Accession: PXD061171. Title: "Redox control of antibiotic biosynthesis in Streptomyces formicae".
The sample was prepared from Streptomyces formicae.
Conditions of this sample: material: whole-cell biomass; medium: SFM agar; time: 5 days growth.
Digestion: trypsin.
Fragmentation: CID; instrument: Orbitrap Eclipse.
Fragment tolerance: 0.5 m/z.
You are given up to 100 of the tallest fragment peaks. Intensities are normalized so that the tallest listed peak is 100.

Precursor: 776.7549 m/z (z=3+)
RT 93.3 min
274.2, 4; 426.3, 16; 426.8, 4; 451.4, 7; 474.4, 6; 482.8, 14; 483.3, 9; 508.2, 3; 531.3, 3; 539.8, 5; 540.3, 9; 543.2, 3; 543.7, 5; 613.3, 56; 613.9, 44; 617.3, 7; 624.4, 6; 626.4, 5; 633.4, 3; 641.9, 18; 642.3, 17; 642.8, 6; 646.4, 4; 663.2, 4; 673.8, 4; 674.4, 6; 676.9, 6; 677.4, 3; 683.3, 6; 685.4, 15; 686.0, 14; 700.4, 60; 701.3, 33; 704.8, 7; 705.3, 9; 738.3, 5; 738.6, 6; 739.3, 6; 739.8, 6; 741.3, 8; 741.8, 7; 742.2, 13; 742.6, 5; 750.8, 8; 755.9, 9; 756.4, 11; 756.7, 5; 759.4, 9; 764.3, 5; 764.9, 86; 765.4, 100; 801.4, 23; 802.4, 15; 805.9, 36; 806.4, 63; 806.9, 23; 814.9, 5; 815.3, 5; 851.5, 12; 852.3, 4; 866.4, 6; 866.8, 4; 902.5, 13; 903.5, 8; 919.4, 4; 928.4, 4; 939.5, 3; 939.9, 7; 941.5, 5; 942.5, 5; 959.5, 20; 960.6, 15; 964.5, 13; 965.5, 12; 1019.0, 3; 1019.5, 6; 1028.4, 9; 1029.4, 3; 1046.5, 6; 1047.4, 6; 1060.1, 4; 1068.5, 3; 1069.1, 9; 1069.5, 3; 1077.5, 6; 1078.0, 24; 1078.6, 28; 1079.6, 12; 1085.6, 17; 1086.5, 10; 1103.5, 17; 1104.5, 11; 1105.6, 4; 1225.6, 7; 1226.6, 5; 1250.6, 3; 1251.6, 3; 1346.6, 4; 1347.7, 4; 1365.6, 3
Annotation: y2 274.2, b5++ 426.3, y4 474.4, b6++ 482.8, b8++ 613.3, b3 624.4, b9++ 641.9, b10++ 685.4, y6 700.4, y6 13C 701.3, y7 801.4, y7 13C 802.4, b13-H2O++ 806.4, b13++ 814.9, b5 851.5, y8 902.5, y8 13C 903.5, y9 959.5, y9 13C 960.6, b6 964.5, y10 1046.5, b18++ 1078.0, b7 1078.6, b7 13C 1079.6, y11-H2O 1085.6, y11-H2O 13C 1086.5, y11 1103.5, y11 13C 1104.5, b8 1225.6, b8 13C 1226.6, y12 1250.6, y13-NH3 1347.7
Hits:
- (+304.21)-YGVNLLNFGSGTTPESLVR | 99%
Mods: a TMTpro tag on the N-terminus
Precursor error: -0.7 ppm
Intensity explained: 46%
Bonds covered: 13 of 18
From protein: Luciferase-like protein (KY5_6589c, A0A291QJA2)
Species: Streptomyces formicae
Neutral mass: 2327.243 Da
Stretches of unproven order: Y1-V3, N4-L5, P14-E15, S16-L17